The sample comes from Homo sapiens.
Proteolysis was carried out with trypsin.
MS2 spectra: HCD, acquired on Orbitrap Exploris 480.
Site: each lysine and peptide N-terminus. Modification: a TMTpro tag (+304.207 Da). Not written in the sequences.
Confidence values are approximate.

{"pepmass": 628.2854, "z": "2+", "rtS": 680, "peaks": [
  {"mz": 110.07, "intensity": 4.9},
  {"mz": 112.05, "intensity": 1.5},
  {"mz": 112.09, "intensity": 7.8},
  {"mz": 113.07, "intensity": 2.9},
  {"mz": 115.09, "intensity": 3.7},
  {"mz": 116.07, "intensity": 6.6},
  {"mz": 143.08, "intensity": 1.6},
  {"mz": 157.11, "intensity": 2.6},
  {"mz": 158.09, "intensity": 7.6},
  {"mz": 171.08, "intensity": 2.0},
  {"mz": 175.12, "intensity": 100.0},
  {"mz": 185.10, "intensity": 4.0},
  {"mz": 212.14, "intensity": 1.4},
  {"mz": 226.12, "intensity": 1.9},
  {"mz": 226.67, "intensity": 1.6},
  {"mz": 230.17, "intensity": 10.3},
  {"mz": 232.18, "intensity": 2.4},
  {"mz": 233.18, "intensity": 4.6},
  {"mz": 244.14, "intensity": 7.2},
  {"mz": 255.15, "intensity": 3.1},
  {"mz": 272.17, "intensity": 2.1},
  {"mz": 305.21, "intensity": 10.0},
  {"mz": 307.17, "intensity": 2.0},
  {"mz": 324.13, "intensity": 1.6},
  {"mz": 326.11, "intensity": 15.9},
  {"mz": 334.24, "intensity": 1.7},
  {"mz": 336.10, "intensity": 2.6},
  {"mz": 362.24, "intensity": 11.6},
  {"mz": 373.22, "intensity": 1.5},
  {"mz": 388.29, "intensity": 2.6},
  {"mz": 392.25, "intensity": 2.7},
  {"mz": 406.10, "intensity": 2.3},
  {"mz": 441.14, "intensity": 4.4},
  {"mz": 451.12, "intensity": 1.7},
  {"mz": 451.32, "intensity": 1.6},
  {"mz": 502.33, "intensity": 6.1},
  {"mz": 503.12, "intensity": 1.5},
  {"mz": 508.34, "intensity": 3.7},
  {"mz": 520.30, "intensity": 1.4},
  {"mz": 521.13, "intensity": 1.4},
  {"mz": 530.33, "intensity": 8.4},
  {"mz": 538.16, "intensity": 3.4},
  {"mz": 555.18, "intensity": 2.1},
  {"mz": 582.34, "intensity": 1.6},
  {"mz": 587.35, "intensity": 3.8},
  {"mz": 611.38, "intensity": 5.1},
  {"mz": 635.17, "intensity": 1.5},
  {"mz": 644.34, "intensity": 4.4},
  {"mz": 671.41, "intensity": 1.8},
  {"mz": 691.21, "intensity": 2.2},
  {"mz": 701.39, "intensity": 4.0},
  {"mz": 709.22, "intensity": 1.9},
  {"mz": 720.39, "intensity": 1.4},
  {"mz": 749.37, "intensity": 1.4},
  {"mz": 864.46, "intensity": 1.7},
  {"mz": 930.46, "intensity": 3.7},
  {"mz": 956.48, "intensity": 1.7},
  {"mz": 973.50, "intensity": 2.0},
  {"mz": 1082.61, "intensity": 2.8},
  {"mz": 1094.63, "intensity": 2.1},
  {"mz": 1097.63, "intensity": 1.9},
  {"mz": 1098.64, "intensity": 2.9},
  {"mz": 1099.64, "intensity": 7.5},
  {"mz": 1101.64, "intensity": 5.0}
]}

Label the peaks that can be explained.
immonium R-NH3: 112.09
y1-H2O: 157.11
y1-NH3: 158.09
y1: 175.12
int PAG: 226.12
intact tag: 305.21
y2: 326.11
a1: 334.24
b1: 362.24
y3: 441.14
a3: 502.33
b3: 530.33
y4-NH3: 538.16
y4: 555.18
b4: 587.35
b5: 701.39
y6-NH3: 709.22
b7: 930.46

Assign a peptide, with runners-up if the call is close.
1. GPAGNNDC[Trioxidation]R (prob. 0.90)

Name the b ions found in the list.
b1, b3, b4, b5 and b7.

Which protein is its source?
Serine/arginine-rich splicing factor 1 (SRSF1, Q07955), residues 9 to 17.